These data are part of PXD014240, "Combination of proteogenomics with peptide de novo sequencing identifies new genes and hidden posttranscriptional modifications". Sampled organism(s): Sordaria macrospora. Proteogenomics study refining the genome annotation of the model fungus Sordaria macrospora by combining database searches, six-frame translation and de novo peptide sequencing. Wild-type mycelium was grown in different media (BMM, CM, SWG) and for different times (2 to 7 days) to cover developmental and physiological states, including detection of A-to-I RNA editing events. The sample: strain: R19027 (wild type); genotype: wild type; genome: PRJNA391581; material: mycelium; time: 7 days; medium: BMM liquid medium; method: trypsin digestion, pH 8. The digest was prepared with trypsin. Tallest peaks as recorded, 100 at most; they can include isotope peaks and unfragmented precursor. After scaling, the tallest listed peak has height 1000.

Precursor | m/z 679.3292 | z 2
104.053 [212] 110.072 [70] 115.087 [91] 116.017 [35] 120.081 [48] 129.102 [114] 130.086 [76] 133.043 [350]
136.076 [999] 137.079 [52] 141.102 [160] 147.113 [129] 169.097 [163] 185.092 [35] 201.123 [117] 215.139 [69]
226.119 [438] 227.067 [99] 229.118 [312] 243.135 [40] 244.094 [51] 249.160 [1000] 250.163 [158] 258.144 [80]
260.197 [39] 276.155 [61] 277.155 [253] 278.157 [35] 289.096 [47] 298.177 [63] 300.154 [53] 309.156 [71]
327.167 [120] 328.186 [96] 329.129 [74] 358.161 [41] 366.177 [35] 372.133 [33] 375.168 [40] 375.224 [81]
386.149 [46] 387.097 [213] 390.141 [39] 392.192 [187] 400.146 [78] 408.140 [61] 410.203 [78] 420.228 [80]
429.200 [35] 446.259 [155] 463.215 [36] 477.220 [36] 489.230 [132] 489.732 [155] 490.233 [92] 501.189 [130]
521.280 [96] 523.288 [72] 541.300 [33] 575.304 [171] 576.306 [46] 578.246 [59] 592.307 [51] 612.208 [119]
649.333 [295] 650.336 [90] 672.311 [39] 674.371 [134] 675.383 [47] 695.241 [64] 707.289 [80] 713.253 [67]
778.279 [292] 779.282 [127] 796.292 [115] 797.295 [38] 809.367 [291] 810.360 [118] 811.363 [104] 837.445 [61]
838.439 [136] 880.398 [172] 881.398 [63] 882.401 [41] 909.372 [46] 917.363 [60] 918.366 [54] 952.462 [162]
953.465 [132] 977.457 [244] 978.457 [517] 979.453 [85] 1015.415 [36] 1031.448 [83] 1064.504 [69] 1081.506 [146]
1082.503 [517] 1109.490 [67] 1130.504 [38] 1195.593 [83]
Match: YLEDYVEAVEK
ID confidence: 0.99
Modifications: none
Molecular formula: C62H92N12O22
Theoretical neutral mass: 1356.6449 Da
Precursor error: -0.8 ppm
Source protein: PH domain-containing protein (SMACR_06313, A0A8S9A2Y7)
Residues: 50-60
Peptide ends: one end was not made by the enzyme
Ions assigned: 129.102 (y(1)-H2O); 130.086 (y(1)-NH3); 136.076 (Y immonium); 137.079 (Y immonium M+1); 147.113 (y(1)); 249.160 (a(2)); 250.163 (a(2) M+1); 258.144 (y(2)-H2O); 276.155 (y(2)); 277.155 (b(2)); 278.157 (b(2) M+1); 300.154 (int(VEA)); 358.161 (int(LED)); 375.224 (y(3)); 408.140 (int(EDY)); 429.200 (int(EAVE)); 446.259 (y(4)); 463.215 (int(YVEA)); 575.304 (y(5)); 576.306 (y(5) M+1); 674.371 (y(6)); 952.462 (y(8)); 953.465 (y(8) M+1); 1081.506 (y(9)); 1082.503 (b(9))